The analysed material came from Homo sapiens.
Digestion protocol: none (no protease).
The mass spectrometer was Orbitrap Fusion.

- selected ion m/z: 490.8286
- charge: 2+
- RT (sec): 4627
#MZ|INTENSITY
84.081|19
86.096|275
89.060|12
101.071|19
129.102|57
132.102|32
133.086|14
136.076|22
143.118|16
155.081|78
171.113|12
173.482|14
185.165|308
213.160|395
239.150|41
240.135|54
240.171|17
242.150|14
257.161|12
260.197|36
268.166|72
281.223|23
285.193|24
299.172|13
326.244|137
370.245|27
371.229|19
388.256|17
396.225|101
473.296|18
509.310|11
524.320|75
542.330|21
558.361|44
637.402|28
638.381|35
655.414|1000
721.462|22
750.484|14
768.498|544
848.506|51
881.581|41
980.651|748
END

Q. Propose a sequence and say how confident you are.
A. VLLPGLQKL (confidence 99%)

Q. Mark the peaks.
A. y1 at 132.102; y2 at 260.197; y3 at 388.256; y5 at 558.361; y6 at 655.414; y7 at 768.498; y8 at 881.581; b2 at 213.160; b3 at 326.244; b7 at 721.462; y3-H2O at 370.245; y3-NH3 at 371.229; a2 at 185.165; precursor at 980.651; int(GL-CO) at 143.118; int(PG) at 155.081; int(GL) at 171.113; int(LQ) at 242.150; int(QK) at 257.161; int(LPG) at 268.166; int(GLQ) at 299.172; int(PGLQ) at 396.225; int(PGLQK) at 524.320; imm. K-NH3 at 84.081; imm. L/I at 86.096; imm. Q at 101.071

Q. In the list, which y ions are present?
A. y1, y2, y3, y5, y6, y7 and y8.

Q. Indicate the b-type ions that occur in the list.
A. b2, b3 and b7.